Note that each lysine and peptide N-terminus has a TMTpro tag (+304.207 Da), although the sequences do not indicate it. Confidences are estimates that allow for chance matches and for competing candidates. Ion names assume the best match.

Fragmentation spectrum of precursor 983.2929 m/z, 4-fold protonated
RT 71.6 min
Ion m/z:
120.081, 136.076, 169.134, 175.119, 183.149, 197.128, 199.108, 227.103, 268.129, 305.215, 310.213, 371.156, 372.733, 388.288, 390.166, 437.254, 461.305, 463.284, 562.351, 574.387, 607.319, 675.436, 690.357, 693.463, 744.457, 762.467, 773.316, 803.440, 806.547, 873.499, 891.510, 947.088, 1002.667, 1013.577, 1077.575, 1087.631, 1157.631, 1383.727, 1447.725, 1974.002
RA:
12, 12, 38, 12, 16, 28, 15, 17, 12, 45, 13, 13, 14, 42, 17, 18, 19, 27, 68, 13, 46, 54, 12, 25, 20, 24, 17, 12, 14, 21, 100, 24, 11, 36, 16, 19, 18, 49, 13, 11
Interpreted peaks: y1 +R (175.119), y5 (607.319), y9 (1077.575), y13 (1447.725), b2 +SA (463.284), b3 +V (562.351), b4 +L (675.436), b5 +S (762.467), b6 +E (891.510), b8 +PV (1087.631), b12²⁺ (947.088), y6-CH4SO (690.357), y7-CH4SO (803.440), y9-CH4SO (1013.577), y11-CH4SO (1157.631), y13-CH4SO (1383.727), y19-CH4SO (1974.002), b5-H2O (744.457), b6-H2O (873.499), PV-CO internal (169.134), PV internal (197.128), EP-CO internal (199.108), EP internal (227.103), PVL internal (310.213), PEGS internal (371.156), FLK internal (693.463), LFLK internal (806.547), PVLFLK internal (1002.667), imm(F) (120.081), imm(Y) (136.076), cleaved tag (305.215)
Candidates:
1. SAVLSEPVLFLKPSTAYAPEGSPILM[Oxidation]PAYTR	0.90
Elemental formula: C169[13C]14H291N37[15N]4O51S
Calculated mass: 3929.1509 Da
Precursor mass error: -2.1 ppm
Explained intensity: 83%
Bond coverage: 11 of 30
Protein match: Oxaloacetate tautomerase FAHD1, mitochondrial (FAHD1, Q6P587)
Protein positions: 33-63
Species: Homo sapiens
Residues whose order the peaks leave open: S1-A2, P7-V8, L9-K12, P13-A18, P19-S22, P23-M26, P27-T30

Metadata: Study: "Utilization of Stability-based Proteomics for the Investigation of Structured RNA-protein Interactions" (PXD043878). Species of origin: Homo sapiens. Sample details: strain: LNCaP; material: nuclear lysate. Enzyme used for proteolysis: trypsin. MS2 spectra: HCD, acquired on Orbitrap Exploris 480.